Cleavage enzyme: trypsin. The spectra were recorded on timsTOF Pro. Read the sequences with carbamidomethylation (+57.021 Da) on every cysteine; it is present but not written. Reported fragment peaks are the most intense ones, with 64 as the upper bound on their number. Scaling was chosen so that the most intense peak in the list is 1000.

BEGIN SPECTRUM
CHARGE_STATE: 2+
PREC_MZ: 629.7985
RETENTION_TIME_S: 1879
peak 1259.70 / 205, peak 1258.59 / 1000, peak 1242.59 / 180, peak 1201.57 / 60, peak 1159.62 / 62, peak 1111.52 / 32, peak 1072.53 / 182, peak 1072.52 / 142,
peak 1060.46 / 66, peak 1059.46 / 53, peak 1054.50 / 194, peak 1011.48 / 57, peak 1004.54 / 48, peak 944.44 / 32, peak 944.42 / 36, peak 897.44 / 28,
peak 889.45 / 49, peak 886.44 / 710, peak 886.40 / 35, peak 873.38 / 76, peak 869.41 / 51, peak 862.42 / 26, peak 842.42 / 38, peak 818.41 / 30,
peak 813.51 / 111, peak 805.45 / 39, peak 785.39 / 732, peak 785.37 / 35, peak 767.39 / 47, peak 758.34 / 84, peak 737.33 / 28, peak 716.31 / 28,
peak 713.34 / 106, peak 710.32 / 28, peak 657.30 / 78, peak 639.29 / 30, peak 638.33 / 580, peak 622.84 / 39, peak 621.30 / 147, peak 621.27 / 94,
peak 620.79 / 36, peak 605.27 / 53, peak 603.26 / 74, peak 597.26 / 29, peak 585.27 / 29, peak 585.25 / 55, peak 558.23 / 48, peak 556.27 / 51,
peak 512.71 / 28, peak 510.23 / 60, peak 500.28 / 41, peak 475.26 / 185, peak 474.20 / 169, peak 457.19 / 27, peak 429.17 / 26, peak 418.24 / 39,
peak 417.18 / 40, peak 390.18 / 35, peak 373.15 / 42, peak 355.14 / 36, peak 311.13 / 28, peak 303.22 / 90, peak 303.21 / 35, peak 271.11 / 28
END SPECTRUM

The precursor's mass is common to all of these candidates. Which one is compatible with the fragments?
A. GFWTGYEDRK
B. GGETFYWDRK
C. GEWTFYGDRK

C; GEWTFYGDRK. Matched b and y ion counts: 4 for A, 4 for B and 11 for C.

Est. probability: 99%
Explained peaks:
| m/z | ion |
|---|---|
| 303.22 | y2 |
| 355.14 | b3-H2O |
| 373.15 | b3 |
| 417.18 | internal EWT |
| 418.24 | y3 |
| 474.20 | b4 |
| 475.26 | y4 |
| 603.26 | b5-H2O |
| 620.79 | precursor-H2O²⁺ |
| 621.27 | b5 |
| 621.30 | y5-NH3 |
| 638.33 | y5 |
| 767.39 | y6-H2O |
| 785.39 | y6 |
| 869.41 | y7-NH3 |
| 886.44 | y7 |
| 1054.50 | y8-H2O |
| 1072.52 | y8 |
| 1201.57 | y9 |
| 1258.59 | precursor |